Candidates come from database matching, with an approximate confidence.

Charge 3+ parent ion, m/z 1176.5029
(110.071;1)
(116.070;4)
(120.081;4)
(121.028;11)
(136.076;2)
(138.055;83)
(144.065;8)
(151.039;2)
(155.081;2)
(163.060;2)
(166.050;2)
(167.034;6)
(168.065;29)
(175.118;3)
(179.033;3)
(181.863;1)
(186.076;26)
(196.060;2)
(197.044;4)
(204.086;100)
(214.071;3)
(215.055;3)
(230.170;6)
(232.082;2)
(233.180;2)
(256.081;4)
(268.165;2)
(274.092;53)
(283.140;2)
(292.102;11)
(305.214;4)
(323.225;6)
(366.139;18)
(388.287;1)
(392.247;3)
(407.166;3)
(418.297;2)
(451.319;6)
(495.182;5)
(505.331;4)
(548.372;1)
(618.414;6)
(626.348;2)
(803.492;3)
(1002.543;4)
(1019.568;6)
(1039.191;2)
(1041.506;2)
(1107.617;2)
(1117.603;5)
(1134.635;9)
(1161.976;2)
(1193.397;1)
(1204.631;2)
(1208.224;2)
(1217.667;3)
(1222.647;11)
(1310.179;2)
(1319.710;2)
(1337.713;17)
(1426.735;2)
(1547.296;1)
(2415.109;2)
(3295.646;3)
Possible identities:
* [+304.2071]-SIINATDP with an N-glycan of about 2393 Da, composition not settled | 0.90
Neutral mass: 3526.487 Da
Peak annotations:
(110.071;1) "n/a"
(116.070;4) "y1"
(120.081;4) "n/a"
(121.028;11) "n/a"
(136.076;2) "n/a"
(138.055;83) "oxonium HexNAc fragment"
(144.065;8) "oxonium HexNAc fragment"
(151.039;2) "n/a"
(155.081;2) "n/a"
(163.060;2) "n/a"
(166.050;2) "n/a"
(167.034;6) "n/a"
(168.065;29) "oxonium HexNAc-2H2O"
(175.118;3) "n/a"
(179.033;3) "n/a"
(181.863;1) "n/a"
(186.076;26) "oxonium HexNAc-H2O"
(196.060;2) "n/a"
(197.044;4) "n/a"
(204.086;100) "oxonium HexNAc"
(214.071;3) "n/a"
(215.055;3) "n/a"
(230.170;6) "n/a"
(232.082;2) "n/a"
(233.180;2) "n/a"
(256.081;4) "n/a"
(268.165;2) "n/a"
(274.092;53) "oxonium NeuAc-H2O"
(283.140;2) "n/a"
(292.102;11) "oxonium NeuAc"
(305.214;4) "whole tag"
(323.225;6) "n/a"
(366.139;18) "oxonium HexHexNAc"
(388.287;1) "n/a"
(392.247;3) "b1"
(407.166;3) "n/a"
(418.297;2) "n/a"
(451.319;6) "n/a"
(495.182;5) "n/a"
(505.331;4) "b2"
(548.372;1) "n/a"
(618.414;6) "b3"
(626.348;2) "n/a"
(803.492;3) "b5"
(1002.543;4) "b7-17"
(1019.568;6) "b7"
(1039.191;2) "n/a"
(1041.506;2) "n/a"
(1107.617;2) "n/a"
(1117.603;5) "n/a"
(1134.635;9) "Y0"
(1161.976;2) "n/a"
(1193.397;1) "n/a"
(1204.631;2) "n/a"
(1208.224;2) "n/a"
(1217.667;3) "n/a"
(1222.647;11) "n/a"
(1310.179;2) "n/a"
(1319.710;2) "n/a"
(1337.713;17) "Y1"
(1426.735;2) "n/a"
(1547.296;1) "n/a"
(2415.109;2) "n/a"
(3295.646;3) "n/a"

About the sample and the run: The material is from Homo sapiens. Digest: trypsin. Acquired on Orbitrap Exploris 480 with HCD.